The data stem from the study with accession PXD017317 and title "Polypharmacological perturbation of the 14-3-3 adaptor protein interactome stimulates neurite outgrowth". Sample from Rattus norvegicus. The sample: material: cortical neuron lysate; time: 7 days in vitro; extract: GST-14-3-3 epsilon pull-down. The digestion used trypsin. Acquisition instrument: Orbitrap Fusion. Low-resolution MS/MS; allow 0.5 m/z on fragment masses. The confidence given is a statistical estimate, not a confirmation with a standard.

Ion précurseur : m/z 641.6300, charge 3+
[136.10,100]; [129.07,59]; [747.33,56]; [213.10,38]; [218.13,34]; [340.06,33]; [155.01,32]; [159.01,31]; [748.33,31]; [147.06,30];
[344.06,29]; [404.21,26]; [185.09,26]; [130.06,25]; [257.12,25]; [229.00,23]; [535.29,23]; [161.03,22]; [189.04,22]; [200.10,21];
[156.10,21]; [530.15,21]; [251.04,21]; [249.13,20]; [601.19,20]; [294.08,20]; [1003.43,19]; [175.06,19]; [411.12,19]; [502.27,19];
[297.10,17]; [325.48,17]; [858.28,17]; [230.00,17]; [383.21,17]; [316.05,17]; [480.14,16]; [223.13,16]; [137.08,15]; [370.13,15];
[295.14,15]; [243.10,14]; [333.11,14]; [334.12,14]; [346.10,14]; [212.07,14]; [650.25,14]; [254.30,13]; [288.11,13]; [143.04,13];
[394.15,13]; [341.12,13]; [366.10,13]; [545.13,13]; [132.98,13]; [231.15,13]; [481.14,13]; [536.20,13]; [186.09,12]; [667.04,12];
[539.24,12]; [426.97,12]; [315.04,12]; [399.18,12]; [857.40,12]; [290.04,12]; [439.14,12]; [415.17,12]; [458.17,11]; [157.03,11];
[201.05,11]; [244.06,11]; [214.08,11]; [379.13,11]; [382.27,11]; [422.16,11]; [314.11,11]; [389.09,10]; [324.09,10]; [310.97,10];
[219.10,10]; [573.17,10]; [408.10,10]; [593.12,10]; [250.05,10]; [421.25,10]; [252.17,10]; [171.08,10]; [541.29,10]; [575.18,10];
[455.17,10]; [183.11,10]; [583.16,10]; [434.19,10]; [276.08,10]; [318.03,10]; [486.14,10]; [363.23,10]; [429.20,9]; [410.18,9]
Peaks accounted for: y(1) +K 147.06; y(2) +A 218.13; y(3) +W 404.21; y(4) +M 535.29; y(6) +PD 747.33; y(9) +GAQ 1003.43; y(9) 2+ 502.27; b(2) +TS 189.04; b(4) +YS 439.14; y(1)-H2O 129.07; y(2)-H2O 200.10; y(7)-H2O 857.40; b(2)-H2O 171.08; b(6)-H2O 575.18; a(2) 161.03; a(3) 324.09; y(5) or b(7) 650.25; imm Y 136.10; imm W 159.01; y(6) isotope 748.33
Peptide candidates:
- TSYSPGGQAAGAQPDMWAK (0.99)
Modifications: none; Monoisotopic mass: 1921.8629 Da; Precursor error: +2.8 ppm; Cleavages seen: 8 of 18; Protein: Prickle planar cell polarity protein 2 (Prickle2, A0ABK0LLG8); Organism: Rattus norvegicus; Order not fixed by the main ion series: T1-S2, Y3-S4, P5-A10, G11-Q13, P14-D15